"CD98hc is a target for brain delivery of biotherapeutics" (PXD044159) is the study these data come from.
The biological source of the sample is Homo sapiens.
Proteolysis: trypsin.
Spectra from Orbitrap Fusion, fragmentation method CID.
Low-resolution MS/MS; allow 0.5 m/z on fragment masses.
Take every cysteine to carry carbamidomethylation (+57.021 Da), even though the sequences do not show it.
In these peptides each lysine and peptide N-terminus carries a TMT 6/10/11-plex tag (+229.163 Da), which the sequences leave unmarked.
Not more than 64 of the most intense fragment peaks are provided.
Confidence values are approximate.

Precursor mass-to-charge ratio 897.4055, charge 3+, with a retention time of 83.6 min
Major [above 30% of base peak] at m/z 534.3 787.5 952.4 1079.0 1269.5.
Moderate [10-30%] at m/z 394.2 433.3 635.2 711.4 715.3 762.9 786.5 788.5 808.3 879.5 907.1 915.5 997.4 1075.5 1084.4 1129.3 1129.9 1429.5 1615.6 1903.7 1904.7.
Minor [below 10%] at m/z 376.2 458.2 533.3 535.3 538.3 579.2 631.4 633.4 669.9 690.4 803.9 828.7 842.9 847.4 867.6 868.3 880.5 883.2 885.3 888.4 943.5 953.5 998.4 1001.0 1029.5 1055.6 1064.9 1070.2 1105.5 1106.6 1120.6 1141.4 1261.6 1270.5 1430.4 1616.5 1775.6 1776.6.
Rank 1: SFDCEESGQCWCQPGVTGK [high]
Precursor mass error: -1.1 ppm; Bond coverage: 15 of 18; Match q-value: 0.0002; Protein's organism: Homo sapiens; Order not shown by the fragments: S1-D3, C4-E5
What each peak is:
- y1, 376.2
- y6^2, 394.2
- y2, 433.3
- y7^2, 458.2
- y3, 534.3
- y3 iso1, 535.3
- y8^2, 538.3
- b3, 579.2
- y9^2, 631.4
- y4, 633.4
- b9^2, 635.2
- y5, 690.4
- y10^2, 711.4
- b10^2, 715.3
- y6, 787.5
- y6 iso1, 788.5
- y12^2, 803.9
- b11^2, 808.3
- y13^2, 847.4
- b5, 868.3
- b12-H2O^2, 879.5
- b12^2, 888.4
- y7, 915.5
- b13-H2O^2, 943.5
- b13^2, 952.4
- b6, 997.4
- b6 iso1, 998.4
- b14^2, 1001.0
- b15^2, 1029.5
- y8, 1075.5
- b16^2, 1079.0
- b7, 1084.4
- b17-H2O^2, 1120.6
- b17^2, 1129.3
- b8, 1141.4
- y9, 1261.6
- b9, 1269.5
- b9 iso1, 1270.5
- b10, 1429.5
- b10 iso1, 1430.4
- b11, 1615.6
- b11 iso1, 1616.5
- b12, 1775.6
- b12 iso1, 1776.6
- b13, 1903.7
- b13 iso1, 1904.7